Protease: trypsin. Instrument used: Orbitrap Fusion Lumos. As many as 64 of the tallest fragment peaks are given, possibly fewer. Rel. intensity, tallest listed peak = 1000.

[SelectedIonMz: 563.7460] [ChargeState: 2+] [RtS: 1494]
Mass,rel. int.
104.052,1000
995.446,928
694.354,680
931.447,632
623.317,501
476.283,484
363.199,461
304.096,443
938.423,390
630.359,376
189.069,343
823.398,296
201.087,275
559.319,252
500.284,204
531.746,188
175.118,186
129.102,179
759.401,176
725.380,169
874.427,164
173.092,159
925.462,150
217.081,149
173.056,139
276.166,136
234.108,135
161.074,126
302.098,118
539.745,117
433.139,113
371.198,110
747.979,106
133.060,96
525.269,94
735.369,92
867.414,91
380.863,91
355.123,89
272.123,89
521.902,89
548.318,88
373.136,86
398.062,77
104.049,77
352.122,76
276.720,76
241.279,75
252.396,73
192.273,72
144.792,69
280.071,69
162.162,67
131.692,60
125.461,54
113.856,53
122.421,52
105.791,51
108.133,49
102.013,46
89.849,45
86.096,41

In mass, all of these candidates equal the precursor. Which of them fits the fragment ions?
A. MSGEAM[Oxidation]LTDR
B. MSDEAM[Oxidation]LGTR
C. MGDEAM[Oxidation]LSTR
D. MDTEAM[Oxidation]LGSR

C, MGDEAM[Oxidation]LSTR. Matched b and y ions: 2 for A, 3 for B, 12 for C and 2 for D.

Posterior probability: 0.99
What each peak is:
| m/z | ion |
|---|---|
| 175.12 | y1 |
| 276.17 | y2 |
| 363.20 | y3 |
| 476.28 | y4 |
| 623.32 | y5 |
| 694.35 | y6 |
| 823.40 | y7 |
| 938.42 | y8 |
| 995.45 | y9 |
| 189.07 | b2 |
| 304.10 | b3 |
| 433.14 | b4 |
| 559.32 | y5-CH4SO |
| 630.36 | y6-CH4SO |
| 759.40 | y7-CH4SO |
| 874.43 | y8-CH4SO |
| 931.45 | y9-CH4SO |
| 161.07 | a2 |
| 531.75 | precursor-CH4SO++ |
| 173.06 | internal-GD |
| 302.10 | internal-GDE |
| 373.14 | internal-GDEA |
| 86.10 | immonium L/I |
| 104.05 | immonium M |
Probable co-eluting peptide: AEAESLYQSK [z=2] - b2 201.09, b3 272.12, y4 525.27, y6 725.38, y8 925.46